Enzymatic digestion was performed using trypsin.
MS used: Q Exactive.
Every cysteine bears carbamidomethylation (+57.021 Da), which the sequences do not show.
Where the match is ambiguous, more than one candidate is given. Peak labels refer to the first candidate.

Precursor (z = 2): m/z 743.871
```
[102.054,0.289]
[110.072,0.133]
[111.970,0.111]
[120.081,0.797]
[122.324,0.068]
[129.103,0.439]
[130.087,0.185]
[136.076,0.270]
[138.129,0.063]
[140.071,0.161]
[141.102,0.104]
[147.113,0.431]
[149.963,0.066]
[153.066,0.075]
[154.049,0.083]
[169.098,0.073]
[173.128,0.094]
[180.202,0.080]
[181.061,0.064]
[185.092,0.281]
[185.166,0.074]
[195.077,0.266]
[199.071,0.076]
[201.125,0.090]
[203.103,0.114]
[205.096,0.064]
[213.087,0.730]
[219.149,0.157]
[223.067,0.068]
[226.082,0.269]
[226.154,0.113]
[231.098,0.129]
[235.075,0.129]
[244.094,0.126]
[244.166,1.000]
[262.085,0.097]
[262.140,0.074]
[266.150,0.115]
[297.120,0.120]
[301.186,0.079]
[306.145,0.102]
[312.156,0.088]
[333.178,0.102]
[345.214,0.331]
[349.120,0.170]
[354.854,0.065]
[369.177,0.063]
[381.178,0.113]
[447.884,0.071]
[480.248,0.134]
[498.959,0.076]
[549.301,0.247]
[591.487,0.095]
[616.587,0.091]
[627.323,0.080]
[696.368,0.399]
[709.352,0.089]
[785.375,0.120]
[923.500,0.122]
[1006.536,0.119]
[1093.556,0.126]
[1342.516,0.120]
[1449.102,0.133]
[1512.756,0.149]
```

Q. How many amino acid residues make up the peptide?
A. It has 13 residues.

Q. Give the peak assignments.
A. 147.113 [y1]; 244.166 [y2]; 345.214 [y3]; 549.301 [y5]; 696.368 [y6]; 923.500 [y8]; 231.098 [b2]; 129.103 [y1-H2O]; 130.087 [y1-NH3]; 226.154 [y2-H2O]; 1006.536 [y9-CH4SO]; 213.087 [b2-H2O]; 312.156 [b3-H2O]; 102.054 [a1]; 203.103 [a2]; 173.128 [int(TV-CO)]; 201.125 [int(TV)]; 205.096 [int(FG)]; 235.075 [int(SM[+15.9949])]; 262.085 [int(M[+15.9949]N)]; 306.145 [int(GFT)]; 349.120 [int(SM[+15.9949]N)]; 120.081 [imm(F)]

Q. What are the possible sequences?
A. ETVSM[+15.9949]NLFGFTPK
Conf.: almost certain, 99%

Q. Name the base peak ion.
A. m/z 244.166 is assigned as y2, that is, the last 2 residues (PK), charge 1+.

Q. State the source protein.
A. Nucleotidyl transferase domain-containing protein (TPE_0728, S6A852, Treponema pedis), residues 212 to 224.

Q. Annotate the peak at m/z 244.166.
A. The identity of the m/z 244.166 peak is y2: the last 2 residues (PK), charge 1+.

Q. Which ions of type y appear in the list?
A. y1, y2, y3, y5, y6 and y8.